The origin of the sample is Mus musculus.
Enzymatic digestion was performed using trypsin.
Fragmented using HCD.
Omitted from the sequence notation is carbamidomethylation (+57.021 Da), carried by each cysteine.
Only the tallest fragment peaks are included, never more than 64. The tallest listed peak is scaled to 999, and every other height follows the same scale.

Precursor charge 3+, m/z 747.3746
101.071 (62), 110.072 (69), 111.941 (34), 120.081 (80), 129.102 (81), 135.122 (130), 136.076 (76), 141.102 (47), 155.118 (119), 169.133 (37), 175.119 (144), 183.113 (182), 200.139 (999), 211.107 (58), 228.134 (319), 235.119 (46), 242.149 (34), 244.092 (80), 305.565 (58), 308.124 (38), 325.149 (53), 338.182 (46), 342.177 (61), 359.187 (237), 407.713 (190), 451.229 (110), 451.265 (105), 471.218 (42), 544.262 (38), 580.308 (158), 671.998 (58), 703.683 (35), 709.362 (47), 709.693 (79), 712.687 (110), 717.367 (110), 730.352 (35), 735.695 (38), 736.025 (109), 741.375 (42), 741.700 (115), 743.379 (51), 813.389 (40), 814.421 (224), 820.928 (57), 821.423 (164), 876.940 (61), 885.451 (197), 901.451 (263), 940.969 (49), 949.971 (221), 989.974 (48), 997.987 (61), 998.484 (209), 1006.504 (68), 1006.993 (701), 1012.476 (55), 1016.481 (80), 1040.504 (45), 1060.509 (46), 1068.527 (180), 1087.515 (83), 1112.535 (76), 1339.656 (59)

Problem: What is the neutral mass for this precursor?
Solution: With 1.00728 as the proton mass, (m/z − 1.00728) × 3 = 2239.102 Da.

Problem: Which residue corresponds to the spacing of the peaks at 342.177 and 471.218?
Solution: The gap amounts to 129.041; the matching residue is glutamate (E) at residue mass 129.043.

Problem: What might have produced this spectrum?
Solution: NLNEQGLRDIAN[Deamidated]SPHELYR, probability 99%

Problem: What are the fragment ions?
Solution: 101.071: Imm-Q; 110.072: Imm-H; 136.076: Imm-Y; 175.119: y1; 200.139: a2; 211.107: b2-17; 228.134: b2; 235.119: internal PH; 244.092: internal NE; 325.149: b3-17; 338.182: y2; 342.177: b3; 359.187: y5^2; 407.713: y6^2; 451.229: y7^2; 451.265: y3; 471.218: b4; 544.262: y9^2; 580.308: y4; 709.362: y18^3; 709.693: y18^3 isotope; 717.367: y5; 741.375: precursor-18^3; 741.700: precursor-17^3; 814.421: y6; 821.423: y14^2; 876.940: y15-17^2; 885.451: y15^2; 901.451: y7; 940.969: y16-18^2; 949.971: y16^2; 997.987: y17-18^2; 1006.993: y17^2; 1016.481: y8; 1040.504: b9; 1087.515: y9; 1339.656: b12